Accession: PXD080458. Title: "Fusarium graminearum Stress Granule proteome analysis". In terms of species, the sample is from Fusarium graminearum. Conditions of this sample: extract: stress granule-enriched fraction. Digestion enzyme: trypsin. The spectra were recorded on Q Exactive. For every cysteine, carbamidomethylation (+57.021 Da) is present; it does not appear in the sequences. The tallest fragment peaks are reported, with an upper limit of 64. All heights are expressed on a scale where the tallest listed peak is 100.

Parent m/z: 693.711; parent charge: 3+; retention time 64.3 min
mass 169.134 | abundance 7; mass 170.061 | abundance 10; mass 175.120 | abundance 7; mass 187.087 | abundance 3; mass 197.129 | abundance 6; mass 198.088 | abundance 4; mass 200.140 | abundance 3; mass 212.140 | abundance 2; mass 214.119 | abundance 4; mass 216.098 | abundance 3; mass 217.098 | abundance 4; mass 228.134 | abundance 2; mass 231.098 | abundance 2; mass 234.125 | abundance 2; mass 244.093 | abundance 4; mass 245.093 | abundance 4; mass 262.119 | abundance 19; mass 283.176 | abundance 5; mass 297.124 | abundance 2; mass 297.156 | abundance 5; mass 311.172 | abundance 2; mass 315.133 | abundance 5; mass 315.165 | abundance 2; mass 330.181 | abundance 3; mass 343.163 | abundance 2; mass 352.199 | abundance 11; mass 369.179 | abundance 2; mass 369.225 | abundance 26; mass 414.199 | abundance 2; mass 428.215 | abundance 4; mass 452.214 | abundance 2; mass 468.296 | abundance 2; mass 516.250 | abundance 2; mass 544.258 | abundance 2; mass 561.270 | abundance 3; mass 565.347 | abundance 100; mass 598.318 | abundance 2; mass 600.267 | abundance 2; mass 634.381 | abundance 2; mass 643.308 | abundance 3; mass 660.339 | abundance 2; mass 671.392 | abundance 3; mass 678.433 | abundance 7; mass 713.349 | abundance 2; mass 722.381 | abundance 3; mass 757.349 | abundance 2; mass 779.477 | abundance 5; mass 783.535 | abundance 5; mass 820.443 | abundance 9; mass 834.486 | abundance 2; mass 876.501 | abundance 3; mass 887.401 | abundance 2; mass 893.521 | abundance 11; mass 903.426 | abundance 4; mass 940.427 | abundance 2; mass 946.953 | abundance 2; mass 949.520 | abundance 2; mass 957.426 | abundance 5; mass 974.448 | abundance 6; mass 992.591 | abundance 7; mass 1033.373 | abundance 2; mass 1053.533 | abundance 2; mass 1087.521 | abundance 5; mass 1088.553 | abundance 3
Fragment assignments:
- y5, 565.347
- y3, 369.225
- b2, 262.119
- y3-NH3, 352.199
- y8, 893.521
- y9, 992.591
- PV-CO internal, 169.134
- y6, 678.433
- y1, 175.120
- PV internal, 197.129
- b9, 974.448
- b9-NH3, 957.426
- y7, 779.477
- NEA internal, 315.133
- y5 2+, 283.176
- VNT-H2O internal, 297.156
- NT-H2O internal, 198.088
- VN internal, 214.119
- b2-NH3, 245.093
- NEAI internal, 428.215
- NE internal, 244.093
- b8, 903.426
- b5, 561.270
- y8-NH3, 876.501
- b6-NH3, 643.308
- NI-CO internal, 200.140
- NT internal, 216.098
- b6, 660.339
- NIDA internal, 414.199
- NID internal, 343.163
- NI internal, 228.134
- VNT internal, 315.165
- y4, 468.296
- b7-NH3, 757.349
- a2, 234.125
Top candidate: FNIDAVNEAIVNTIPVPPR, almost certain
Modifications: none; Formula: C94H151N25O28; Theoretical neutral mass: 2078.1160 Da; Explained intensity: 77%; Protein match: Eukaryotic translation initiation factor 2 subunit gamma (FUG_LOCUS477297, A0A2H3FVL4); Location: 270-288; Taxon: Gibberella zeae; Measured neutral mass: 2078.111 Da; Order taken from the database: F1-N2, I3-A5, N7-E8